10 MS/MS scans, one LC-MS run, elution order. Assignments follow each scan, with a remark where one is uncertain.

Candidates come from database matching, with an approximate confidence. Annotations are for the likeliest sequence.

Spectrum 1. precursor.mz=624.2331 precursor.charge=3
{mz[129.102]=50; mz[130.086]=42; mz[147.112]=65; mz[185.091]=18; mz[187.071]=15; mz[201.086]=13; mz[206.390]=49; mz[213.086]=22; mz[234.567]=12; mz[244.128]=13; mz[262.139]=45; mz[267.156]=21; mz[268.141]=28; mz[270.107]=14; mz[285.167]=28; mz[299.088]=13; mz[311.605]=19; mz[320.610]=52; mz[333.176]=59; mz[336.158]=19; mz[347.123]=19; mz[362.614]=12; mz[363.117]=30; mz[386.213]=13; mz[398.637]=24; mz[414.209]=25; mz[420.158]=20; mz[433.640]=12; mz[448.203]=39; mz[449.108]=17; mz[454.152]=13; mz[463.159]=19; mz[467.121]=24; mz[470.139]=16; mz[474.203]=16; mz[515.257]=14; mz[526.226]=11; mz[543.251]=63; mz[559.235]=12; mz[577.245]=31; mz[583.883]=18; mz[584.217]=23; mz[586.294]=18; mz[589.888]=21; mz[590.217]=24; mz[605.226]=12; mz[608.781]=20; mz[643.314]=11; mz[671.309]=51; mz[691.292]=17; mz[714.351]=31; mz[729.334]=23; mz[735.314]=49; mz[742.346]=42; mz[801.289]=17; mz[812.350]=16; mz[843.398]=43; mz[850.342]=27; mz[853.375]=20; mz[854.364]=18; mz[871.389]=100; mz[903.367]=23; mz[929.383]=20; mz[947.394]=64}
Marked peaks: -
Putative peptide: no peptide assigned

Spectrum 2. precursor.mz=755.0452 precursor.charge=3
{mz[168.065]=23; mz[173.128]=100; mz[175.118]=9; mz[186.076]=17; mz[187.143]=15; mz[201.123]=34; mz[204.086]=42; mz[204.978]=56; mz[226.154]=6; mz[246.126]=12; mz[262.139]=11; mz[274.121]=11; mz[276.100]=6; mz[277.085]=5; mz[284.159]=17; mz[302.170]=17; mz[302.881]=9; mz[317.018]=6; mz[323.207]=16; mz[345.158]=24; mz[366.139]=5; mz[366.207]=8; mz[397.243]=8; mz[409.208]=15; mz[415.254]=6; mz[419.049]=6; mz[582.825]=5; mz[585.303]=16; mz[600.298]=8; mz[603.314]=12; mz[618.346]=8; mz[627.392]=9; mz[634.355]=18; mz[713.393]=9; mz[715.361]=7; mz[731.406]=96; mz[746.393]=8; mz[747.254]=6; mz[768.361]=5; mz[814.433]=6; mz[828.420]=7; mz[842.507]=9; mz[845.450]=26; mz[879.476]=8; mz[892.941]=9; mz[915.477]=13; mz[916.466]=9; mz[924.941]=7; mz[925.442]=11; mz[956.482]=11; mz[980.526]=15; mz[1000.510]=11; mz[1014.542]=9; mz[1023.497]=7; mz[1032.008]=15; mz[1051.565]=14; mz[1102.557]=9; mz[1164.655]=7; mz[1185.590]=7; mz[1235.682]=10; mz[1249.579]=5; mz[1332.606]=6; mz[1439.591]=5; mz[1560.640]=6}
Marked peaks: 262.139 [y2+] | 409.208 [y3+] | 634.355 [y5+] | 731.406 [y6+] | 366.207 [y6++] | 845.450 [y7+] | 1102.557 [y9+] | 1249.579 [y10+] | 924.941 [y15++] | 1032.008 [y17++] | 201.123 [b2+] | 302.170 [b3+] | 415.254 [b4+] | 915.477 [b8+] | 1014.542 [b9+] | 713.393 [y6-H2O+] | 828.420 [y7-NH3+] | 956.482 [y8-NH3+] | 1185.590 [y10-CH4SO+] | 892.941 [y15-CH4SO++] | 1023.497 [y17-NH3++] | 284.159 [b3-H2O+] | 397.243 [b4-H2O+] | 173.128 [a2+] | 226.154 [PK internal] | 277.085 [M(+15.99)Q(+0.98) internal] | 323.207 [PPK internal] | 585.303 [PPKFD internal] | 925.442 [y15++ M+1]
Putative peptide: TVTIKEDQVM(+15.99)Q(+0.98)QNPPKFDK
Confidence in the match: 0.70
Alternatives: TVTIKEDQVM(+15.99)QQ(+0.98)NPPKFDK (confidence 0.25)
The fragments leave the site open.

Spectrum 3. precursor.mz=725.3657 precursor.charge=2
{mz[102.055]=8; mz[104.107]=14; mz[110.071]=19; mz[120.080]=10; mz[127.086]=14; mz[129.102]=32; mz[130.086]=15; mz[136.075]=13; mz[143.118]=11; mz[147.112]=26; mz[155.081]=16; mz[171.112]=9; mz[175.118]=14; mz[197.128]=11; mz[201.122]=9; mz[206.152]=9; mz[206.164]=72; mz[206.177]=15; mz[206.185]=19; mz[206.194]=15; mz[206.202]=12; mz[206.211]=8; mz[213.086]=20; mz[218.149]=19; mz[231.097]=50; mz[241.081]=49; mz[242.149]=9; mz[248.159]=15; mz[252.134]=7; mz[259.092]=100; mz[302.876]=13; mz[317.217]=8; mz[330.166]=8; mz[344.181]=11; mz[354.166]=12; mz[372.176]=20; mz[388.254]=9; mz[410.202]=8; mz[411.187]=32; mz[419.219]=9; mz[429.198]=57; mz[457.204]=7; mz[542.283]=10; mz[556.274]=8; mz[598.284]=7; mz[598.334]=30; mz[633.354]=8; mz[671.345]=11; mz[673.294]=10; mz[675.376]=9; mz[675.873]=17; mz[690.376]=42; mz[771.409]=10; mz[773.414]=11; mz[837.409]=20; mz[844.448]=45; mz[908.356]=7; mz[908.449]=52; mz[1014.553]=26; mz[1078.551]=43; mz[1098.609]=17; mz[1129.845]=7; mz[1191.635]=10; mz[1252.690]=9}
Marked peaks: 147.112 [y1+] | 218.149 [y2+] | 317.217 [y3+] | 388.254 [y4+] | 633.354 [y7+] | 690.376 [y8+] | 837.409 [y9+] | 908.449 [y10+] | 1078.551 [y12+] | 1191.635 [y13+] | 259.092 [b2+] | 372.176 [b3+] | 429.198 [b4+] | 542.283 [b5+] | 129.102 [y1-H2O+] | 130.086 [y1-NH3+] | 201.122 [y2-NH3+] | 773.414 [y9-CH4SO+] | 410.202 [y9-H2O++] | 844.448 [y10-CH4SO+] | 1014.553 [y12-CH4SO+] | 241.081 [b2-H2O+] | 354.166 [b3-H2O+] | 411.187 [b4-H2O+] | 102.055 [a1+] | 231.097 [a2+] | 344.181 [a3+] | 143.118 [IG-CO internal] | 171.112 [IG internal] | 242.149 [GIA internal]
Putative peptide: (+42.01)-SEIGIAM(+15.99)GSGTAVAK
Confidence in the match: 0.80
Alternatives: -

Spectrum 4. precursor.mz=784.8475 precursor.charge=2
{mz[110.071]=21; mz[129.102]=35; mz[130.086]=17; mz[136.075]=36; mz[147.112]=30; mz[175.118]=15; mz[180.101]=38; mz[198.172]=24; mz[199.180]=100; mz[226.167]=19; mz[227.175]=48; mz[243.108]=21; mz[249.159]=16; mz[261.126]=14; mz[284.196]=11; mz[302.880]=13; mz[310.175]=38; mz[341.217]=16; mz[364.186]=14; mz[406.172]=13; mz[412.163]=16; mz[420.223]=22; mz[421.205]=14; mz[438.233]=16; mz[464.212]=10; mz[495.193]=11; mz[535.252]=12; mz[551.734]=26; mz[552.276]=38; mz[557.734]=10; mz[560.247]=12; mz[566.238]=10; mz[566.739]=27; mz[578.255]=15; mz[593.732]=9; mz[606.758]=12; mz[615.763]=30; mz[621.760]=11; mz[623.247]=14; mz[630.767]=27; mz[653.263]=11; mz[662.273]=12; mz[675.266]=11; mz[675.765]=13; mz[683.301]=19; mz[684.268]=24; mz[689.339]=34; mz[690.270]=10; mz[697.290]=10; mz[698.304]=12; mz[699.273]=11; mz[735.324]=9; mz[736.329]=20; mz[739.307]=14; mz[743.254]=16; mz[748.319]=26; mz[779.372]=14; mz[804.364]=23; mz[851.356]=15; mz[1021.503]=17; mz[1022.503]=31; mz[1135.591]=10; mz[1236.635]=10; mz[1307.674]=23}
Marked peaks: 147.112 [y1+] | 310.175 [y2+] | 438.233 [y3+] | 552.276 [y4+] | 689.339 [y5+] | 804.364 [y6+] | 227.175 [b2+] | 284.196 [b3+] | 566.238 [b10++] | 129.102 [y1-H2O+] | 130.086 [y1-NH3+] | 420.223 [y3-H2O+] | 421.205 [y3-NH3+] | 535.252 [y4-NH3+] | 199.180 [a2+] | 406.172 [NQY internal] | 495.193 [DHNQ internal] | 110.071 [imm H] | 136.075 [imm Y]
Putative peptide: LLGSLDIDHNQYK, carrying an iron(III) ion in place of three protons (+52.911 Da) at an undetermined site
Confidence in the match: 0.90
Alternatives: -

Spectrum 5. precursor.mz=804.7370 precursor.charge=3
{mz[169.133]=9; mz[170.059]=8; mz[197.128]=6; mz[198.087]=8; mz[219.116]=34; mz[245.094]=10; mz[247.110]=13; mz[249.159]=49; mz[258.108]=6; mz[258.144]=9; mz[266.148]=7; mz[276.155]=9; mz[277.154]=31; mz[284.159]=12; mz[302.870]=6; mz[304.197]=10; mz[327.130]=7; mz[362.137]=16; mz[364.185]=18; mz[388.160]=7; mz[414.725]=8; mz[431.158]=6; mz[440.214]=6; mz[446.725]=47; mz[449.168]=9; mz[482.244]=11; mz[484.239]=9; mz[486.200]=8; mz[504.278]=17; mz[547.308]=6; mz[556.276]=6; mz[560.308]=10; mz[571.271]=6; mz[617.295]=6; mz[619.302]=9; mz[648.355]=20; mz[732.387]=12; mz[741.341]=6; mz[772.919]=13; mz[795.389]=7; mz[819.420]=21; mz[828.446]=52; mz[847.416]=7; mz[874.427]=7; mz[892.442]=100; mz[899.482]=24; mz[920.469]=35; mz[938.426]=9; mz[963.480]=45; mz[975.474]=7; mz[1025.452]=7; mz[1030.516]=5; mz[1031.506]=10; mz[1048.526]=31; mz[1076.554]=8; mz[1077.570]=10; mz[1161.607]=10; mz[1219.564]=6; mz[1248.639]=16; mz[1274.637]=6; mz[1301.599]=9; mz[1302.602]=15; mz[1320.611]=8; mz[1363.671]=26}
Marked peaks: -
Putative peptide: no reliable match

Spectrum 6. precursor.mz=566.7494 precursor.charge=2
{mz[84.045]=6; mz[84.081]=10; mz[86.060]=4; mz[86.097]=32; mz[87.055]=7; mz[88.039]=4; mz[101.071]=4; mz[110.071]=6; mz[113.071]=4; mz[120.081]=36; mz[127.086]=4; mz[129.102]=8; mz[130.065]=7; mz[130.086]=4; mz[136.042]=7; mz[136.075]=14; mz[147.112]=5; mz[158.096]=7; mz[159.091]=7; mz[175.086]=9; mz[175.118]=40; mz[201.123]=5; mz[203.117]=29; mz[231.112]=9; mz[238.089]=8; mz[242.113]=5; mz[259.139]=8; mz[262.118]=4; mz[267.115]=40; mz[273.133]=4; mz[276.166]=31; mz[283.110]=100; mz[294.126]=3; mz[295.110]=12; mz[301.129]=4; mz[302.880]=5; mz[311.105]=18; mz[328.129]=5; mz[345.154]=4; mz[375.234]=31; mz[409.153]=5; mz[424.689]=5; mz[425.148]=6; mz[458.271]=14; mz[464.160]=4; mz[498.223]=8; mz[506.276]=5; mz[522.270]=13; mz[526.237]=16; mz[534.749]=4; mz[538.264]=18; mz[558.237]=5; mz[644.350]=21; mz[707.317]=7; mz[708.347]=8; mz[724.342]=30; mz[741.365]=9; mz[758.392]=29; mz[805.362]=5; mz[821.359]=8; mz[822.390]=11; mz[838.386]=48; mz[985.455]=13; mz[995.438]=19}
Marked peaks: 175.118 [y1+] | 276.166 [y2+] | 375.234 [y3+] | 538.264 [y4+] | 724.342 [y5+] | 838.386 [y6+] | 985.455 [y7+] | 295.110 [b2+] | 409.153 [b3+] | 259.139 [y2-NH3+] | 707.317 [y5-NH3+] | 821.359 [y6-NH3+] | 231.112 [b2-CH4SO+] | 345.154 [b3-CH4SO+] | 267.115 [a2+] | 534.749 [precursor-CH4SO++] | 558.237 [precursor-NH3++] | 464.160 [NWM(+31.99) internal] | 87.055 [imm N] | 120.081 [imm F] | 159.091 [imm W]
Putative peptide: M(+15.99)FNWM(+31.99)VTR
Confidence in the match: 0.55
Alternatives: M(+15.99)FNW(+31.99)MVTR (confidence 0.35)
The fragments leave the site open.

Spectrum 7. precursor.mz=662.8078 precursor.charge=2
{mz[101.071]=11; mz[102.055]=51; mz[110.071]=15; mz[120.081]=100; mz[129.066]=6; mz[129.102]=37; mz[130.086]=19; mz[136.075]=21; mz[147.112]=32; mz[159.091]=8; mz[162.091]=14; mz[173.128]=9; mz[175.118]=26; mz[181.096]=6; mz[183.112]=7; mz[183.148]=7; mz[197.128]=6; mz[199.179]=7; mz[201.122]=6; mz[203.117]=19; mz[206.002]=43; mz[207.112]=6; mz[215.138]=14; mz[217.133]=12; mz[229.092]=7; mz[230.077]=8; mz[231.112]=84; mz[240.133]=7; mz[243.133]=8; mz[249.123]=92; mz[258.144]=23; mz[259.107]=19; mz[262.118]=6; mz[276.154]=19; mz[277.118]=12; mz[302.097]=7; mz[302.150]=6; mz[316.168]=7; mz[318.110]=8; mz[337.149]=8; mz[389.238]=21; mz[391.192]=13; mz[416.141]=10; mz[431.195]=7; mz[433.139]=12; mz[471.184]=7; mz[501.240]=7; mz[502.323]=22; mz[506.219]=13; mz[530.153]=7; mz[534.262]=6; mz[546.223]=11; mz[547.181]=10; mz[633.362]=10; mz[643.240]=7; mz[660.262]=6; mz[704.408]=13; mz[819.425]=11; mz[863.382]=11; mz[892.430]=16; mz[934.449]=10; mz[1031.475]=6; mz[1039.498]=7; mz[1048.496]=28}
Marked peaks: 147.112 [y1+] | 276.154 [y2+] | 389.238 [y3+] | 502.323 [y4+] | 633.362 [y5+] | 819.425 [y7+] | 934.449 [y8+] | 1048.496 [y9+] | 277.118 [b2+] | 129.102 [y1-H2O+] | 130.086 [y1-NH3+] | 258.144 [y2-H2O+] | 1031.475 [y9-NH3+] | 259.107 [b2-H2O+] | 102.055 [a1+] | 249.123 [a2+] | 215.138 [IE-CO internal] | 230.077 [ND internal] | 243.133 [IE internal] | 262.118 [FN internal] | 302.097 [DDA internal] | 316.168 [AML internal] | 318.110 [DAM internal] | 416.141 [NDDA internal] | 431.195 [DAML internal] | 433.139 [DDAM internal] | 120.081 [imm F]
Putative peptide: (+42.01)-SFNDDAMLIEK
Confidence in the match: 0.85
Alternatives: -
Precursor error: -0.5 ppm
Intensity explained: 56%
Bonds covered: 8 of 10
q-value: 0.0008
Residues whose order the peaks leave open: S1-F2, D5-A6

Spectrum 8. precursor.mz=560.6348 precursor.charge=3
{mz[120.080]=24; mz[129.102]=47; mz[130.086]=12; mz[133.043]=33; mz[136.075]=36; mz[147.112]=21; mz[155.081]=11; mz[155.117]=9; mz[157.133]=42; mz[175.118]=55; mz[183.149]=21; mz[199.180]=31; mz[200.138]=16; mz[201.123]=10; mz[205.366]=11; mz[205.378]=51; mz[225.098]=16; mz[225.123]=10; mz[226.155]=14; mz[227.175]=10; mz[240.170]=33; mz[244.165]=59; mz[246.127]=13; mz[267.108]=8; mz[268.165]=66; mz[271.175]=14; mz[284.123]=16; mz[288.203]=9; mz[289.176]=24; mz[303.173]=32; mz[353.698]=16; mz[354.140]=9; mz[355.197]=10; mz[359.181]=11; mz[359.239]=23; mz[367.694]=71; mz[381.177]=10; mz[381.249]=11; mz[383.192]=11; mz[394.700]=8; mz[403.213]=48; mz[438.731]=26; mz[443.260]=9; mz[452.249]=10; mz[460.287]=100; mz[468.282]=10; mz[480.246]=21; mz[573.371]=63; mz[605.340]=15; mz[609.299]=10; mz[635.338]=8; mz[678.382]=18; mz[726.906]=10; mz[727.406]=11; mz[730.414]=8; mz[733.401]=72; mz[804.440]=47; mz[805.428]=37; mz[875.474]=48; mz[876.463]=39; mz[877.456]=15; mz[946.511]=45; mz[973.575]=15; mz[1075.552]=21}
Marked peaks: 175.118 [y1+] | 288.203 [y2+] | 359.239 [y3+] | 460.287 [y4+] | 573.371 [y5+] | 733.401 [y6+] | 804.440 [y7+] | 875.474 [y8+] | 946.511 [y9+] | 1075.552 [y10+] | 268.165 [b2+] | 381.249 [b3+] | 468.282 [b4+] | 605.340 [b5+] | 303.173 [b5++] | 367.694 [b6++] | 403.213 [b7++] | 876.463 [b8+] | 438.731 [b8++] | 271.175 [y2-NH3+] | 443.260 [y4-NH3+] | 359.181 [b6-NH3++] | 394.700 [b7-NH3++] | 240.170 [a2+] | 201.123 [IS internal] | 225.098 [SH internal] | 267.108 [HE internal] | 354.140 [SHE internal] | 133.043 [imm C(cam)]
Putative peptide: (+26.02)-LQISHEAAAC(+57.02)ITALR
Confidence in the match: 0.90
Alternatives: -
Precursor error: +0.1 ppm
Intensity explained: 58%
Bonds covered: 13 of 14
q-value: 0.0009
Residues whose order the peaks leave open: L1-Q2

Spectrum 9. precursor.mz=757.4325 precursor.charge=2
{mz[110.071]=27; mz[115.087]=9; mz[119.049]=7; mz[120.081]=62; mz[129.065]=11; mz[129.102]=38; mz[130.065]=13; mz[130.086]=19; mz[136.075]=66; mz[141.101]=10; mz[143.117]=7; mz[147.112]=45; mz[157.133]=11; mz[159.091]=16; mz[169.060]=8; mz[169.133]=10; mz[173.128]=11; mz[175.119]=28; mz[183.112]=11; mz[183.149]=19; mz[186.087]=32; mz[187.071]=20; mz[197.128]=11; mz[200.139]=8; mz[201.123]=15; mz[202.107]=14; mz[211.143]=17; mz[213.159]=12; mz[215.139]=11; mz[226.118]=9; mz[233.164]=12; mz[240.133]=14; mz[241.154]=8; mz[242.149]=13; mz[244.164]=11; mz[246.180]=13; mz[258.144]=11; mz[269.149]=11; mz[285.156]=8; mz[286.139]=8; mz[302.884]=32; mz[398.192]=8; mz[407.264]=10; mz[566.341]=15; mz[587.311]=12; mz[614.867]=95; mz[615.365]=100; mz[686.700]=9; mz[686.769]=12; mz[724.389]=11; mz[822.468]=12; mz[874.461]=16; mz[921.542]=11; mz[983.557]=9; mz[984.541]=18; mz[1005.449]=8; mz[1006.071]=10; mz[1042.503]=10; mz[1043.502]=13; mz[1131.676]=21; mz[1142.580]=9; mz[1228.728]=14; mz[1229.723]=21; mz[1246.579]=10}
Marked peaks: 147.112 [y1+] | 246.180 [y2+] | 822.468 [y7+] | 921.542 [y8+] | 1131.676 [y10+] | 566.341 [y10++] | 1228.728 [y11+] | 614.867 [y11++] | 187.071 [b2+] | 286.139 [b3+] | 129.102 [y1-H2O+] | 130.086 [y1-NH3+] | 169.060 [b2-H2O+] | 258.144 [a3+] | 407.264 [VPPL internal] | 120.081 [imm F] | 615.365 [y11++ M+1]
Putative peptide: GQ(+0.98)VPPLVTTNFLVK
Confidence in the match: 0.95
Alternatives: -
Precursor error: -3.1 ppm
Intensity explained: 43%
Bonds covered: 7 of 13
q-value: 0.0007
Residues whose order the peaks leave open: G1-Q2, P5-L6, T8-L12

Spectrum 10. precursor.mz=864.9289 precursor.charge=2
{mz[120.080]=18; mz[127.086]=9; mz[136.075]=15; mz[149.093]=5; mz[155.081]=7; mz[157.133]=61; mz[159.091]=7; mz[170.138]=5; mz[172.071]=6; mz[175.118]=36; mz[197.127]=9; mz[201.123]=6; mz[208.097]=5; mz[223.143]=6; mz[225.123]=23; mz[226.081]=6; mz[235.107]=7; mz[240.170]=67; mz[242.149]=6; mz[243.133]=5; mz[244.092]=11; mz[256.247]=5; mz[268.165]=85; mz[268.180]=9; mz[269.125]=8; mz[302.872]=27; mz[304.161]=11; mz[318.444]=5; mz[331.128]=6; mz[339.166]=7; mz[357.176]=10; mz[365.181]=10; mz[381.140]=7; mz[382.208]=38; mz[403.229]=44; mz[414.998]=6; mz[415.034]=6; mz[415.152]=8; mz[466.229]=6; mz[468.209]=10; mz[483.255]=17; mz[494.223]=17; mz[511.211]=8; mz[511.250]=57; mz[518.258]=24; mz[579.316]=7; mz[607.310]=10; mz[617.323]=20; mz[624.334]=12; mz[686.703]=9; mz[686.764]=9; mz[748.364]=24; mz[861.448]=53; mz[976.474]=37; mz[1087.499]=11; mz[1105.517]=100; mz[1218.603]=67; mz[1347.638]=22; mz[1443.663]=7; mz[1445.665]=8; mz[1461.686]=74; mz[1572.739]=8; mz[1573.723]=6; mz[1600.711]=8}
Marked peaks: 175.118 [y1+] | 304.161 [y2+] | 403.229 [y3+] | 518.258 [y4+] | 617.323 [y5+] | 748.364 [y6+] | 861.448 [y7+] | 976.474 [y8+] | 1105.517 [y9+] | 1218.603 [y10+] | 1347.638 [y11+] | 1461.686 [y12+] | 268.165 [b2+] | 382.208 [b3+] | 511.250 [b4+] | 624.334 [b5+] | 1087.499 [y9-H2O+] | 1443.663 [y12-H2O+] | 365.181 [b3-NH3+] | 494.223 [b4-NH3+] | 607.310 [b5-NH3+] | 240.170 [a2+] | 483.255 [a4+] | 225.123 [EI-H2O internal] | 226.081 [NE-H2O internal] | 243.133 [EI internal] | 244.092 [NE internal] | 339.166 [NEI-H2O internal] | 357.176 [NEI internal]
Putative peptide: (+26.02)-LQNEIEDLMVDVER
Confidence in the match: 0.80
Alternatives: -

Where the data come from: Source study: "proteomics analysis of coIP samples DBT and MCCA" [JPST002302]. Source species: Mus musculus. The sample: treatment: anti-MCCA antibody pull-down. The digesting enzyme was trypsin. Data were collected with HCD fragmentation on Q Exactive.